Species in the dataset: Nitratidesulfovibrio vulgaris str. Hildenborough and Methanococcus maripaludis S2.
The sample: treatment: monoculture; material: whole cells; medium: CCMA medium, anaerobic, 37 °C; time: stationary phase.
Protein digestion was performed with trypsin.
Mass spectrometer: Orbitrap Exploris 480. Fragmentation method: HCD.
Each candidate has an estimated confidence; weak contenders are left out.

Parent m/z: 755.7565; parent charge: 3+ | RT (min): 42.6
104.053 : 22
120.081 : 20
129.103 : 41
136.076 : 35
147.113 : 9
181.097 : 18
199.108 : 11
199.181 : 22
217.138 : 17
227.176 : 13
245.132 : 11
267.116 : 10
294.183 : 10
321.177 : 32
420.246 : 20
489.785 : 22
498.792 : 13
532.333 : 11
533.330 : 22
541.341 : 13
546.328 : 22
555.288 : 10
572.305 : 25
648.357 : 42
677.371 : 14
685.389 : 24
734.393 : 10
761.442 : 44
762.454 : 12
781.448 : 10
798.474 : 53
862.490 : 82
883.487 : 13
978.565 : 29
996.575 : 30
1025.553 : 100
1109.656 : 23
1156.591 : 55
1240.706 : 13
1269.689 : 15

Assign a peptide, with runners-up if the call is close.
{"ILKESNLPTLMYTLDIVSSK": 0.99}

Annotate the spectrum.
104.053 is Imm-M, 129.103 is y1-H2O, 136.076 is Imm-Y, 147.113 is y1, 181.097 is int(PT-H2O), 199.108 is int(PT), 199.181 is a2, 217.138 is int(LM-CO), 227.176 is b2, 245.132 is int(LM), 321.177 is y3, 420.246 is y4, 489.785 is b9-H2O^2, 498.792 is b9^2, 533.330 is y5, 546.328 is b10-H2O^2, 648.357 is y6, 685.389 is b6, 734.393 is y13^2, 761.442 is y7, 781.448 is b7-NH3, 798.474 is b7, 862.490 is y8, 978.565 is b9-H2O, 996.575 is b9, 1025.553 is y9, 1109.656 is b10, 1156.591 is y10, 1240.706 is b11, 1269.689 is y11

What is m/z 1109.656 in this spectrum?
The peak at m/z 1109.656 is b10: the first 10 residues (ILKESNLPTL), charge 1+.

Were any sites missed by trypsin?
It contains 1, located after K3.